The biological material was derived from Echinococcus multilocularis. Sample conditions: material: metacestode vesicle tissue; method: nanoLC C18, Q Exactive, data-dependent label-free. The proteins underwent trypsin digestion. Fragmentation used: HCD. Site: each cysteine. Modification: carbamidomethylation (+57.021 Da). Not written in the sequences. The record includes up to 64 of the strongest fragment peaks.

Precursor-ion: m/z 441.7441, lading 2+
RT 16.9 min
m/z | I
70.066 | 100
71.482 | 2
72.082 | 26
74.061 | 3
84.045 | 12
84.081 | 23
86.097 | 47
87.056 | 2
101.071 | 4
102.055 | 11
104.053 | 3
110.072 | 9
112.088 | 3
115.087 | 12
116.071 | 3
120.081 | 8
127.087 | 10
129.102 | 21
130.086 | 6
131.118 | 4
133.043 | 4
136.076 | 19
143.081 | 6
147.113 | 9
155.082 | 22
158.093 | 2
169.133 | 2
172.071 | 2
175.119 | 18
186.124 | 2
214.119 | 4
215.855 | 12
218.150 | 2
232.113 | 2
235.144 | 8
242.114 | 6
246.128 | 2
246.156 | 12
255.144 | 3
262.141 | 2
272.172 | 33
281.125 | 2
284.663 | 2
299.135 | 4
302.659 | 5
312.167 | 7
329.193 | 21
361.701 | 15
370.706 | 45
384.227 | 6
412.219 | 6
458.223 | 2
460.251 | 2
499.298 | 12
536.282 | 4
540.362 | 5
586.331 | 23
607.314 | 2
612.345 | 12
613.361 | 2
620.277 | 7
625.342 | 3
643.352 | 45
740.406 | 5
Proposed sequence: AAPGSGLPGR
Probability: 98%
Calculated mass: 881.4719 Da
Backbone bonds with an ion: 6 of 9
From protein: Platelet activating factor acetylhydrolase (EmuJ_000956700, A0A068YHT4)
Precursor neutral mass: 881.474 Da
Order not shown by the fragments: G6-L7, P8-G9
Labelled peaks: P immonium = 70.066, L/I immonium = 86.097, R-NH3 immonium = 112.088, a2 = 115.087, internal PG-CO = 127.087, b2 = 143.081, internal PG = 155.082, y1-NH3 = 158.093, y1 = 175.119, internal PGS = 242.114, y6-H2O++ = 284.663, internal PGSG = 299.135, y3-NH3 = 312.167, y3 = 329.193, y8-H2O++ = 361.701, y8++ = 370.706, internal PGSGL = 412.219, y5 = 499.298, b7-H2O = 536.282, y6 = 586.331, y7-H2O = 625.342, y7 = 643.352, y8 = 740.406